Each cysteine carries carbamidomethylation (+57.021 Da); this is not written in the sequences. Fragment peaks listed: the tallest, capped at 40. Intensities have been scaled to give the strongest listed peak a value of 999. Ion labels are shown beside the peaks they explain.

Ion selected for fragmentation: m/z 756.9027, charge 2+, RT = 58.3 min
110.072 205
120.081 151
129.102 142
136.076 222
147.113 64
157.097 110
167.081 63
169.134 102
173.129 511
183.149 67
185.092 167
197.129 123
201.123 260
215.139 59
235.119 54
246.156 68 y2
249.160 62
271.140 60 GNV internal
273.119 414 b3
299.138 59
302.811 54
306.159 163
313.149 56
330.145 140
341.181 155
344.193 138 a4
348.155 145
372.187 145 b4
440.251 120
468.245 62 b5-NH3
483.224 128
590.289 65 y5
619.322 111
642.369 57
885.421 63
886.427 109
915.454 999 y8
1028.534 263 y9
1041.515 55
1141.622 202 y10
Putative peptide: TGNVLLPVEQSEAR, highly likely, 90%
Mods: none; Elemental formula: C64H109N19O23; Monoisotopic mass: 1511.7944 Da; Explained intensity: 39%; Bonds covered: 6 of 13; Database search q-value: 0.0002; Protein match: Prefoldin subunit 6 (YKE2, P52553); Residues: 52-65; Taxon: Saccharomyces cerevisiae; Precursor neutral mass: 1511.791 Da; Residues whose order the peaks leave open: T1-N3, P7-E9, Q10-E12, A13-R14

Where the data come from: The biological source of the sample is Saccharomyces cerevisiae. Digestion: trypsin. MS/MS acquired on Q Exactive HF.